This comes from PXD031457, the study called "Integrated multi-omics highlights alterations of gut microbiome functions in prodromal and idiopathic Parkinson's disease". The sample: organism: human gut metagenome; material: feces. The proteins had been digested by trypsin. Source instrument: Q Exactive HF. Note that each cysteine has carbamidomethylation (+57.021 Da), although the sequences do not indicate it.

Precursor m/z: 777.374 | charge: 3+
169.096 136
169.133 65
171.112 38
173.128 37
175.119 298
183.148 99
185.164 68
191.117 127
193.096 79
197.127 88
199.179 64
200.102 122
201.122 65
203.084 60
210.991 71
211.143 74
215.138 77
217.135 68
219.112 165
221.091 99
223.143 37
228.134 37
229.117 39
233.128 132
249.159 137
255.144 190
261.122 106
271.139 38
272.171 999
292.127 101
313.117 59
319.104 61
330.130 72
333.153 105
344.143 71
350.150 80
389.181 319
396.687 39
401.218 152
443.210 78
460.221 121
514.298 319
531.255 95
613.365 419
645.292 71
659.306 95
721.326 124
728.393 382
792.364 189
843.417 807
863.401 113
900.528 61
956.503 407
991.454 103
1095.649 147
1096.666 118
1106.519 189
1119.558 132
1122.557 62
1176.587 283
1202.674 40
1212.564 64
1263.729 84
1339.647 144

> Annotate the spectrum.
175.119  y1
191.117  a2
193.096  internal YG-CO
200.102  internal QA
201.122  internal ID-CO
219.112  b2
221.091  internal YG
229.117  internal ID
233.128  internal PY-CO
255.144  y2-NH3
261.122  internal PY
271.139  internal QAA
272.171  y2
292.127  internal YQ
330.130  internal DDV
333.153  b3
344.143  internal IDD
389.181  internal PYQ
401.218  y3
443.210  internal IDDV
460.221  internal PYQA
514.298  y4
531.255  internal PYQAA
613.365  y5
721.326  b6
728.393  y6
792.364  b7
843.417  y7
863.401  b8
956.503  y8
991.454  b9
1119.558  y9
1176.587  y10
1339.647  y11

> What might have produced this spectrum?
1. FANPYQAAQYGYIDDVIEPR: 0.99